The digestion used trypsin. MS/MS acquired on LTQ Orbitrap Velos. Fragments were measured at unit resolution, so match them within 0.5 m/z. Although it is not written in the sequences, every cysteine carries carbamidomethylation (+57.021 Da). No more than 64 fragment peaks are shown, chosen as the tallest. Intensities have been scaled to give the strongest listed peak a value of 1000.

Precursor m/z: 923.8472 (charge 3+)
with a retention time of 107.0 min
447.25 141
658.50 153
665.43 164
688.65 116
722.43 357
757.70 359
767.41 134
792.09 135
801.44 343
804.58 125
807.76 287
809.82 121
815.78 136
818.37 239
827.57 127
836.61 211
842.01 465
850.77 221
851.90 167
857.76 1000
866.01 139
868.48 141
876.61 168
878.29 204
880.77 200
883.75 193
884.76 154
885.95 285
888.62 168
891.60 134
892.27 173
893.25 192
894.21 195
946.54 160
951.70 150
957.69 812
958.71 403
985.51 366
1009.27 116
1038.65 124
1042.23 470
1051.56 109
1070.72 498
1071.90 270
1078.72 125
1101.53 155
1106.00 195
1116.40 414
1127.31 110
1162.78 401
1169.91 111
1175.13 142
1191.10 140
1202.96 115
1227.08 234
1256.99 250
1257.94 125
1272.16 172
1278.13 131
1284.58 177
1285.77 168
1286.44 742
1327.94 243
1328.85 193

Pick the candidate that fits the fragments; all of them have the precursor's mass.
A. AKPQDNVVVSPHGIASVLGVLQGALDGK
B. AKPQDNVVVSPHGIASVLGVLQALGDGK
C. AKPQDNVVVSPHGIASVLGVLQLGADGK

Candidate C: AKPQDNVVVSPHGIASVLGVLQLGADGK. For the b and y ions, the match counts are 18 for A, 18 for B and 20 for C.

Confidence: 99%
Explained peaks: 447.25 y5 | 665.43 b13++ | 688.65 y7 | 757.70 b15++ | 818.37 y17++ | 850.77 b17++ | 857.76 y26+++ or y18-H2O++ | 951.70 b9 | 957.69 y10 | 958.71 y10 13C | 985.51 b20++ | 1009.27 y21++ | 1038.65 b10 | 1070.72 y11 | 1071.90 y11 13C | 1106.00 b22++ | 1169.91 y12 | 1191.10 b24++ | 1256.99 y13 | 1257.94 y13 13C | 1327.94 y14 | 1328.85 y14 13C